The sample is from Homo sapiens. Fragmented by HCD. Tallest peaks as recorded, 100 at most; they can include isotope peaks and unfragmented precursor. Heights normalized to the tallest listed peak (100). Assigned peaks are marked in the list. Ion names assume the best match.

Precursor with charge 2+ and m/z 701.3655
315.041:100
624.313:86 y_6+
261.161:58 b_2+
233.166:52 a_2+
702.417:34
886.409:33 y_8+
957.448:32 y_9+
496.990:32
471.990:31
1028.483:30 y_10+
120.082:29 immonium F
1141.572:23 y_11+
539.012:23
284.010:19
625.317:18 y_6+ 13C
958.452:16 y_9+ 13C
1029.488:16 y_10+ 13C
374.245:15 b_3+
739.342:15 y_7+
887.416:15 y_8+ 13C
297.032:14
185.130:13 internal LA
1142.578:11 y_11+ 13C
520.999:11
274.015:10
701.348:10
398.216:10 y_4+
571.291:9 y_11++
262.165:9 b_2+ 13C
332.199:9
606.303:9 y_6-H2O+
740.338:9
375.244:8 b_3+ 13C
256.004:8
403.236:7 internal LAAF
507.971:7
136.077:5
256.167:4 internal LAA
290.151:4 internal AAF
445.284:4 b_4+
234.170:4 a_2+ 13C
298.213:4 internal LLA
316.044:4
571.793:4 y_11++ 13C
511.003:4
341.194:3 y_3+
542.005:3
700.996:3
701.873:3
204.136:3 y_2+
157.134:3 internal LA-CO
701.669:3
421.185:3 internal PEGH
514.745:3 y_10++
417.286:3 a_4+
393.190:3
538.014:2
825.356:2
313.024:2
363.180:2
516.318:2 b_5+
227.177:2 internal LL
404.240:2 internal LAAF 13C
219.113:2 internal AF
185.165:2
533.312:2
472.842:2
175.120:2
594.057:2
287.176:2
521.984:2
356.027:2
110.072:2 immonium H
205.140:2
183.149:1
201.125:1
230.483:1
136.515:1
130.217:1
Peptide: FLLAAFDPEGHGK
P(correct): 99%
PTMs: none | Chemical formula: C66H96N16O18 | Theoretical neutral mass: 1400.7089 Da | Mass error: +5.4 ppm | Explained intensity: 60% | Organism: Homo sapiens | Neutral mass: 1400.716 Da